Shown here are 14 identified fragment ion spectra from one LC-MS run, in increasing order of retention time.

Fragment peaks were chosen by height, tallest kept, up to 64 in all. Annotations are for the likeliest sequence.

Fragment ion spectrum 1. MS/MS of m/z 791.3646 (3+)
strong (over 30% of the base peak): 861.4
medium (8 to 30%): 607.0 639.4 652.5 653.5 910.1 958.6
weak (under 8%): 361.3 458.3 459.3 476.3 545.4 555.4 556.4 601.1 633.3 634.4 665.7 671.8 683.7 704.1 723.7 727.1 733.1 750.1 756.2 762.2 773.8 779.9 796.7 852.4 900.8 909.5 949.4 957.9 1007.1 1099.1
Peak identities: 458.3: y5; 555.4: y6 +P; 652.5: y7 +P; 683.7: b11++; 861.4: b14++ +PEE; 909.5: b15++ +P; 957.9: b16++ +P; 607.0: b15+++ or y12-H2O++; 639.4: b16+++ or b10++; 459.3: y5 isotope; 556.4: y6 isotope; 653.5: y7 isotope
Proposed peptide: [+229.1629]-DHMNASAQGHSPEEPPPPSSA 0.90

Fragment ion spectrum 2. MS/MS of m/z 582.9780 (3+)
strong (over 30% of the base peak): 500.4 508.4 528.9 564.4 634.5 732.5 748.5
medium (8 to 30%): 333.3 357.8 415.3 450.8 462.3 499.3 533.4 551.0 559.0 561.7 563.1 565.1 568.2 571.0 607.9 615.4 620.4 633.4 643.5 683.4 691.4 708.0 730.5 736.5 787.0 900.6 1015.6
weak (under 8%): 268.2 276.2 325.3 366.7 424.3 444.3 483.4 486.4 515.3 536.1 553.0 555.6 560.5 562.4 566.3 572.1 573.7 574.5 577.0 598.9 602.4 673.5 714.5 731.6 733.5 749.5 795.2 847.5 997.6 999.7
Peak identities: 276.2: y2 +TR; 333.3: y3 +G; 462.3: y4 +E; 533.4: y5 +A; 620.4: y6 +S; 691.4: y7 +A; 748.5: y8 +G; 847.5: y9 +V; 424.3: y9++; 1015.6: y11 +PA; 508.4: y11++; 633.4: b5; 732.5: b6 +V; 900.6: b8 +PA; 999.7: b9 +V; 500.4: b9++; 528.9: b10++ +G; 564.4: b11++ +A; 607.9: b12++ +S; 643.5: b13++ +A; 708.0: b14++ +E; 736.5: b15++ +G; 787.0: b16++ +T; 444.3: y4-H2O; 515.3: y5-H2O; 602.4: y6-H2O; 673.5: y7-H2O; 730.5: y8-H2O; 997.6: y11-H2O; 615.4: b5-H2O; 714.5: b6-H2O; 598.9: b12-H2O++; 634.5: b13-H2O++; 415.3: y9-H2O++ or b7++; 450.8: b8++ or y10-H2O++; 731.6: y8-H2O isotope; 733.5: b6 isotope; 749.5: y8 isotope
Proposed peptide: [+229.1629]-ASSASVPAVGASAEGTR 0.99

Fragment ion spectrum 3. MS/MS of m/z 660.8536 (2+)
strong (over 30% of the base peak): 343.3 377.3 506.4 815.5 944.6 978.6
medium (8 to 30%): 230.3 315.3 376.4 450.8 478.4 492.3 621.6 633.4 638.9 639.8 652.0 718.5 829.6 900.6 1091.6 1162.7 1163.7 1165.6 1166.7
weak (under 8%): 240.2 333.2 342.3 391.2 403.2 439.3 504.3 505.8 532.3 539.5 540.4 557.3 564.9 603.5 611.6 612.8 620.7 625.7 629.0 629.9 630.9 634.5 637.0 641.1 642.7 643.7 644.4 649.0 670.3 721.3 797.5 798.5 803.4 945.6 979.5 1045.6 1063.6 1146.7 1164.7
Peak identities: 377.3: y3 +TTR; 492.3: y4 +D; 621.6: y5 +E; 718.5: y6 +P; 815.5: y7 +P; 978.6: y8 +Y; 343.3: b1 +[+229.1629]-L; 506.4: b2 +Y; 603.5: b3 +P; 829.6: b5 +PE; 944.6: b6 +D; 1045.6: b7 +T; 1146.7: b8 +T; 797.5: y7-H2O; 315.3: a1; 478.4: a2; 652.0: prec-H2O++; 945.6: b6 isotope; 979.5: y8 isotope
Proposed peptide: [+229.1629]-LYPPEDTTR 0.99

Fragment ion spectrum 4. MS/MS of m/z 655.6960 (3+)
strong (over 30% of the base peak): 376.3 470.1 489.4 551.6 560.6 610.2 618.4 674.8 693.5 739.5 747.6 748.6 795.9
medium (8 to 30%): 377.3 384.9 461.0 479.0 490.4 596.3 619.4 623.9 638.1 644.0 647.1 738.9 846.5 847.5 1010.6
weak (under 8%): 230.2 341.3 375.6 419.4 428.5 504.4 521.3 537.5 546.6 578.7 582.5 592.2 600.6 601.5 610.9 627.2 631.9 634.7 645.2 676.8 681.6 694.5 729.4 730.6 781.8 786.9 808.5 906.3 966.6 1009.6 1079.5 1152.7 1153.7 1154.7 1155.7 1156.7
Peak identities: 376.3: y1 +K[+229.1629]; 489.4: y2 +L; 618.4: y3 +E; 747.6: y4 +E; 846.5: y5 +V; 1009.6: y6 +Y; 582.5: b4; 681.6: b5 +V; 341.3: b5++; 384.9: b6++ +S; 428.5: b7++ +S; 479.0: b8++ +T; 610.2: b10++ +YV; 674.8: b11++ +E; 738.9: b12++ +E; 729.4: y4-H2O; 470.1: b8-H2O++; 551.6: b9-H2O++; 560.6: b9++ or y13+++; 377.3: y1 isotope; 490.4: y2 isotope; 619.4: y3 isotope; 748.6: y4 isotope
Proposed peptide: [+229.1629]-GTGHVSSTYVEELK[+229.1629] 0.99

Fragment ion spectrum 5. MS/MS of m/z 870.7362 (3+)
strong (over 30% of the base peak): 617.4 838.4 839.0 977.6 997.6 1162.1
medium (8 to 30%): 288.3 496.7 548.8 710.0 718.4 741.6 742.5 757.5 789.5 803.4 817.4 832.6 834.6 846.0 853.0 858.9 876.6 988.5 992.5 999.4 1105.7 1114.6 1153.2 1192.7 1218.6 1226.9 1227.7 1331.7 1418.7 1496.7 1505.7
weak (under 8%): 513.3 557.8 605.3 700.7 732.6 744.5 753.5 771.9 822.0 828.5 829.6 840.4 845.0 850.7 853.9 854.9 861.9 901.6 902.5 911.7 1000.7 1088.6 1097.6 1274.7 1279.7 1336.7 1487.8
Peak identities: 288.3: y2 +LR; 617.4: y5 +SLE; 732.6: y6 +D; 789.5: y7 +G; 876.6: y8 +S; 977.6: y9 +T; 1114.6: y10 +H; 557.8: y10++; 1274.7: y11 +C[+57.0215]; 1331.7: y12 +G; 1418.7: y13 +S; 710.0: y13++; 1505.7: y14 +S; 753.5: y14++; 605.3: b3 +[+229.1629]-QC[+57.0215]S; 718.4: b4 +L; 832.6: b5 +N; 992.5: b6 +C[+57.0215]; 1105.7: b7 +I; 1192.7: b8 +S; 1279.7: b9 +S; 1336.7: b10 +G; 1496.7: b11 +C[+57.0215]; 817.4: b12++ +H; 911.7: b14++ +TS; 997.6: b16++ +GD; 1162.1: b19++ +SLE; 1218.6: b20++ +L; 513.3: y4-NH3; 1487.8: y14-H2O; 744.5: y14-H2O++; 858.9: b13-H2O++; 988.5: b16-H2O++; 1153.2: b19-H2O++; 496.7: b6++ or y14-H2O+++
Proposed peptide: [+229.1629]-QC[+57.0215]SLNC[+57.0215]ISSGC[+57.0215]HTSGDSLELR 0.99

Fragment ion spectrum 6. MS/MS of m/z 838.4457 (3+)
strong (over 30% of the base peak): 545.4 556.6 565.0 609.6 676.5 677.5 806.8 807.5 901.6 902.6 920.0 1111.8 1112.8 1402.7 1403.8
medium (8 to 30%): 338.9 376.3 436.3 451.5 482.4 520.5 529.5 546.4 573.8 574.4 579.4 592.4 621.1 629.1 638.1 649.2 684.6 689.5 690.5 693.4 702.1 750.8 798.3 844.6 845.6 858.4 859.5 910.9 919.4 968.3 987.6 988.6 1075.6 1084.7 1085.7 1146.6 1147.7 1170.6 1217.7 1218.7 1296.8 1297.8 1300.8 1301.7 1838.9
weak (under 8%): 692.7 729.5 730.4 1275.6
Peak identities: 482.4: y4; 579.4: y5 +P; 676.5: y6 +P; 338.9: y6++; 844.6: y8 +PA; 901.6: y9 +G; 1111.8: y11 +PL; 556.6: y11++; 1296.8: y13 +GQ; 649.2: y13++; 684.6: y14++ +A; 545.4: b3 +[+229.1629]-VSE; 729.5: b5 +PS; 988.6: b8 +GDS; 1075.6: b9 +S; 1146.6: b10 +A; 1217.7: b11 +A; 609.6: b11++; 638.1: b12++ +G; 1402.7: b13 +Q; 702.1: b13++; 750.8: b14++ +P; 919.4: b18++; 968.3: b19++ +P; 1170.6: b23++; 629.1: b12-H2O++; 692.7: b13-H2O++; 451.5: y9++ or b7++; 806.8: b15++ or y17++; 546.4: b3 isotope; 677.5: y6 isotope; 902.6: y9 isotope; 1147.7: b10 isotope; 1218.7: b11 isotope
Proposed peptide: [+229.1629]-VSEPSGDSSAAGQPLGPAPPPPIR 0.99

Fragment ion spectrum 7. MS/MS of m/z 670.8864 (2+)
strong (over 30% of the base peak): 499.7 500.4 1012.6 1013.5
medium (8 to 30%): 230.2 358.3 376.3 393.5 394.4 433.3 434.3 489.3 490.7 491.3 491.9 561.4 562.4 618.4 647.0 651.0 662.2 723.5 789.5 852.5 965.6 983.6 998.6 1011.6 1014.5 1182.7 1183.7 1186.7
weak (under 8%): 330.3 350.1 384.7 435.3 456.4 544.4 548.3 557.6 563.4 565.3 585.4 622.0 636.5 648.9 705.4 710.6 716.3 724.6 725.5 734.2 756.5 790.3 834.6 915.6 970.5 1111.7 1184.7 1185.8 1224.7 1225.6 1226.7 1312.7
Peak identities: 376.3: y1 +K[+229.1629]; 636.5: y3 +FL; 723.5: y4 +S; 852.5: y5 +E; 983.6: y6 +M; 358.3: b1 +[+229.1629]-Q; 618.4: b3 +ME; 705.4: b4 +S; 330.3: a1; 489.3: b2 or y2; 965.6: b6 or y6-H2O; 662.2: prec-H2O++; 724.6: y4 isotope
Proposed peptide: [+229.1629]-QMESFLK[+229.1629] 0.85; else something unlisted 0.15

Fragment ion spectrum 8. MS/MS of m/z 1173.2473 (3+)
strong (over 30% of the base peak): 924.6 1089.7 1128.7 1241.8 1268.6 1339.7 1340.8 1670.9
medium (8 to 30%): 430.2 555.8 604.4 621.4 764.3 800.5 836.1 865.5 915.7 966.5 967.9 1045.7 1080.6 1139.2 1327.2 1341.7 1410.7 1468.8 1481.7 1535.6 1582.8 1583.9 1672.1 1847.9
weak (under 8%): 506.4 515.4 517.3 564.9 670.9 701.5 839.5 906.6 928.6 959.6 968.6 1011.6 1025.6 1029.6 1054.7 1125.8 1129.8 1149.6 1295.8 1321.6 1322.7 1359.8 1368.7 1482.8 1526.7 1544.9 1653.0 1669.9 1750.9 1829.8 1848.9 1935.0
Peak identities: 430.2: y4; 517.3: y5 +S; 604.4: y6 +S; 764.3: y7 +C[+57.0215]; 865.5: y8 +T; 966.5: y9 +T; 1080.6: y10 +N; 1268.6: y12 +TS; 1339.7: y13 +A; 1410.7: y14 +A; 1481.7: y15 +A; 1582.8: y16 +T; 1750.9: y18 +PA; 1847.9: y19 +P; 924.6: y19++; 1935.0: y20 +S; 967.9: y20++; 1025.6: y21++ +D; 1089.7: y22++ +Q; 1139.2: y23++ +V; 1295.8: y26++ +TVL; 1359.8: y27++ +Q; 515.4: b3 +[+229.1629]-TPS; 701.5: b5 +GE; 800.5: b6 +V; 928.6: b7 +Q; 1029.6: b8 +T; 1128.7: b9 +V; 564.9: b9++; 1241.8: b10 +L; 621.4: b10++; 1340.8: b11 +V; 1468.8: b12 +Q; 1583.9: b13 +D; 1670.9: b14 +S; 836.1: b14++; 1054.7: b19++; 1125.8: b21++ +AA; 1327.2: b25++; 1544.9: b29++; 1149.6: y11-H2O; 1321.6: y13-H2O; 1829.8: y19-H2O; 915.7: y19-H2O++; 1011.6: b8-H2O; 1653.0: b14-H2O; 1045.7: b19-H2O++; 1368.7: b26-H2O++; 1129.8: b9 isotope; 1341.7: b11 isotope; 1482.8: y15 isotope; 1672.1: b14 isotope; 1848.9: y19 isotope
Proposed peptide: [+229.1629]-TPSGEVQTVLVQDSPPATAAATSNTTC[+57.0215]SSPASR 0.99

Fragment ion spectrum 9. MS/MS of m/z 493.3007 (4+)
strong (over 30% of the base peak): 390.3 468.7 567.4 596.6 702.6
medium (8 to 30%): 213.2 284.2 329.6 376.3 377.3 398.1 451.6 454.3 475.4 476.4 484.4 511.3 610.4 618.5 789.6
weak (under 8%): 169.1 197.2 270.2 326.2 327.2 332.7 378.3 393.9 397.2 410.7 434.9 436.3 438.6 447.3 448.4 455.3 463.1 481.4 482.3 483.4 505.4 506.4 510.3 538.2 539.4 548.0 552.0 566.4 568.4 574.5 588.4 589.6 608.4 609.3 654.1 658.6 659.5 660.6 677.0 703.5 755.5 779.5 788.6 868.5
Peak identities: 376.3: y1 +K[+229.1629]; 505.4: y2 +E; 618.5: y3 +L; 755.5: y4 +H; 868.5: y5 +I; 548.0: y7++ +II; 596.6: y8++ +P; 398.1: y8+++; 654.1: y9++ +D; 702.6: y10++ +P; 468.7: y10+++; 454.3: b2 +[+229.1629]-SH; 567.4: b3 +L; 284.2: b3++; 779.5: b5 +PD; 390.3: b5++; 608.4: b9++; 677.0: b10++ +H; 451.6: b10+++; 455.3: b2 isotope; 568.4: b3 isotope
Proposed peptide: [+229.1629]-SHLPDPIIIHLEK[+229.1629] 0.99

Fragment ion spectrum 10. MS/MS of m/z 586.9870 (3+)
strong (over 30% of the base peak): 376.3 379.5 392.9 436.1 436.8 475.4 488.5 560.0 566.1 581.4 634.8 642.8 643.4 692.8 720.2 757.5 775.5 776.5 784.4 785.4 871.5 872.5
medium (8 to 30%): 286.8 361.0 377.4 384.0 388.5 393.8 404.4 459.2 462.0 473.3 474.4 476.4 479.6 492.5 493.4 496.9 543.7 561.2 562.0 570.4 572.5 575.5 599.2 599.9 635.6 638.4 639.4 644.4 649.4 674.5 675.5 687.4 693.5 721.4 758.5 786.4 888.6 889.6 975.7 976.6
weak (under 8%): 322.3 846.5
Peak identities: 322.3: y2 +M[+15.9949]R; 459.2: y3 +H; 572.5: y4 +L; 286.8: y4++; 687.4: y5 +D; 784.4: y6 +P; 392.9: y6++; 871.5: y7 +S; 674.5: b4; 775.5: b5 +T; 888.6: b6 +L; 975.7: b7 +S; 488.5: b7++; 757.5: b5-H2O; 479.6: b7-H2O++; 436.1: y7++ or b6-H2O++; 581.4: prec-H2O+++; 675.5: b4 isotope
Proposed peptide: [+229.1629]-LLSMTLSPDLHM[+15.9949]R 0.99

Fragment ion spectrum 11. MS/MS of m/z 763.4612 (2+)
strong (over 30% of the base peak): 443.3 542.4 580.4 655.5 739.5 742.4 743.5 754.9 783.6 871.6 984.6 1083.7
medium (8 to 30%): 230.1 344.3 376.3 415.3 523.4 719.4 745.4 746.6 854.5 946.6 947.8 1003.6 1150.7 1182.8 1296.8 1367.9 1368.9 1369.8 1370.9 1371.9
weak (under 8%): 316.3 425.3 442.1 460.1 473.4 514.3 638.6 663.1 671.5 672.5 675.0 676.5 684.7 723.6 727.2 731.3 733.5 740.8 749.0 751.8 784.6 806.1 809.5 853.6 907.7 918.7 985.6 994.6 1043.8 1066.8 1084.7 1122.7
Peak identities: 376.3: y1 +K[+229.1629]; 523.4: y2 +F; 580.4: y3 +G; 743.5: y4 +Y; 871.6: y5 +Q; 984.6: y6 +L; 1083.7: y7 +V; 1182.8: y8 +V; 344.3: b1 +[+229.1629]-N; 443.3: b2 +V; 542.4: b3 +V; 655.5: b4 +L; 783.6: b5 +Q; 946.6: b6 +Y; 1003.6: b7 +G; 1150.7: b8 +F; 853.6: y5-H2O; 854.5: y5-NH3; 1066.8: y7-NH3; 425.3: b2-H2O; 638.6: b4-NH3; 316.3: a1; 415.3: a2; 514.3: a3; 918.7: a6; 1122.7: a8; 754.9: prec-H2O++; 784.6: b5 isotope; 947.8: b6 isotope; 1084.7: y7 isotope
Proposed peptide: [+229.1629]-NVVLQYGFK[+229.1629] 0.99

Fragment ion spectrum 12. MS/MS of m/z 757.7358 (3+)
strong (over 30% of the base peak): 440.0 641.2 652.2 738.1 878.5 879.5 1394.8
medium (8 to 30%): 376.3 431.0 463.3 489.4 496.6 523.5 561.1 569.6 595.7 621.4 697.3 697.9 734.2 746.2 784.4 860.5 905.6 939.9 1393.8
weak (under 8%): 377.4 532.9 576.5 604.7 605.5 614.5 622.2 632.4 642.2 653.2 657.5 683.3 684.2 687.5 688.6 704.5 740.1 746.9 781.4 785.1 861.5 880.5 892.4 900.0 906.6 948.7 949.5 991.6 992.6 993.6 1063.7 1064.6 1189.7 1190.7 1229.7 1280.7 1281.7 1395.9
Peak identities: 376.3: y1 +K[+229.1629]; 463.3: y2 +S; 621.4: y4 +GT; 781.4: y5 +C[+57.0215]; 878.5: y6 +P; 440.0: y6++; 991.6: y7 +I; 496.6: y7++; 576.5: y8++ +C[+57.0215]; 687.5: b5; 905.6: b7 +AF; 992.6: b8 +S; 1063.7: b9 +A; 561.1: b10++ +G; 1280.7: b11 +C[+57.0215]; 641.2: b11++; 1393.8: b12 +I; 697.3: b12++; 746.2: b13++ +P; 948.7: b17++; 860.5: y6-H2O; 523.5: b9-H2O++; 939.9: b17-H2O++ or b17-NH3++; 622.2: y4 isotope; 879.5: y6 isotope; 906.6: b7 isotope; 993.6: b8 isotope; 1281.7: b11 isotope
Proposed peptide: [+229.1629]-LLSSGAFSAGC[+57.0215]IPC[+57.0215]GTSK[+229.1629] 0.99

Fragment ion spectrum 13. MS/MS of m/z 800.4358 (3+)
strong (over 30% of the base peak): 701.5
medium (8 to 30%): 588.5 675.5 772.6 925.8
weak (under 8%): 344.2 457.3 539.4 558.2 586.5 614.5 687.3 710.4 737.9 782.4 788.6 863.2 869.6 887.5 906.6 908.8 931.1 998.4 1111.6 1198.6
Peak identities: 588.5: y3 +PDK[+229.1629]; 675.5: y4 +S; 788.6: y5 +I; 737.9: y11++; 614.5: b4; 925.8: b7 +PTI; 863.2: b14++; 906.6: b15++ +S; 586.5: a4
Proposed peptide: [+229.1629]-SALLPTIPDTEDEISPDK[+229.1629] 0.90

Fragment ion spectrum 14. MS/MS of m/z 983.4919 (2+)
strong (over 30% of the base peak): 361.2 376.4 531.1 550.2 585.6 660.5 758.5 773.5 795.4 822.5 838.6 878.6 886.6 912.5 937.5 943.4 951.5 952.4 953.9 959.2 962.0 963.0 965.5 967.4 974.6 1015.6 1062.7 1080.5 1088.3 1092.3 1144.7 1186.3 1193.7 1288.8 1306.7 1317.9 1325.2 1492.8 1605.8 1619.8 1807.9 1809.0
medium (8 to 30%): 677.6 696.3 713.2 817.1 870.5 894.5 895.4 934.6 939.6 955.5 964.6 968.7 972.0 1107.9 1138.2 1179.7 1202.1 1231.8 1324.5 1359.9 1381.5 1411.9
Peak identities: 822.5: y7; 951.5: y8 +E; 1080.5: y9 +E; 1193.7: y10 +L; 1306.7: y11 +L; 1492.8: y13 +GE; 1605.8: y14 +L; 361.2: b1 +[+229.1629]-M; 660.5: b4 +LGE; 773.5: b5 +L; 886.6: b6 +L; 1015.6: b7 +E; 1144.7: b8 +E; 1231.8: b9 +S; 1359.9: b10 +Q; 1619.8: b12 +ME; 974.6: prec-H2O++; 952.4: y8 isotope
Proposed peptide: [+229.1629]-MLGELLEESQMEATR 0.99

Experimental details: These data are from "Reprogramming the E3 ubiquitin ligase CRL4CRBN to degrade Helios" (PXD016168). Sample source (organism): Homo sapiens. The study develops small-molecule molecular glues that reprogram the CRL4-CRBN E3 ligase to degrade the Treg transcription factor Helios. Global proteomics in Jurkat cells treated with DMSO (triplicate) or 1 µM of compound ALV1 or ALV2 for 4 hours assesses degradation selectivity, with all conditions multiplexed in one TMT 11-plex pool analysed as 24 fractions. Urea lysis, reduction/alkylation, methanol/chloroform precipitation, LysC/trypsin digestion, TMT 11-plex labelling, high-pH reversed-phase fractionation into 24 pooled fractions; nanoLC 190 min gradient on Orbitrap Fusion Lumos. Digestion was done with trypsin. Acquired on Orbitrap Fusion Lumos with CID. Fragment m/z values are accurate only to about 0.5.